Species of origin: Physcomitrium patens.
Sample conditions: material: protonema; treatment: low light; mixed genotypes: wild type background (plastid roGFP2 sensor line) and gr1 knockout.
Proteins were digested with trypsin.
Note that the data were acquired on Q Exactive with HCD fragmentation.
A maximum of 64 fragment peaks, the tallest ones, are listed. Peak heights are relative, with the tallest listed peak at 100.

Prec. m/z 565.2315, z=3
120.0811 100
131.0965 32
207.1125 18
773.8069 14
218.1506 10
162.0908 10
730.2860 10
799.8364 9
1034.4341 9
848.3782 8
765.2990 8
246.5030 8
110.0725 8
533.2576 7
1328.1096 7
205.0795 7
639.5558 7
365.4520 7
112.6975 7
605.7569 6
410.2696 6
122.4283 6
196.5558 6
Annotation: y2 +AK (218.1506); y5 +GEE (533.2576); y8 +GEE (848.3782); y10 +GE (1034.4341); y14++ (730.2860); y15++ +S (773.8069); y15-NH3++ (765.2990); a2 (207.1125); immonium H (110.0725); immonium F (120.0811)
Rank 1: FSGAC(cam)HGEGEEGEEAK
Confidence: probable, 90%
Other possibilities: none
PTMs: carbamidomethylation on C5
Theoretical neutral mass: 1692.6686 Da
Mass error: +2.4 ppm
Matched intensity: 62%
From protein: Jacalin-type lectin domain-containing protein (LOC112287139, A9TBR3)
Location: 203-218
Species: Physcomitrium patens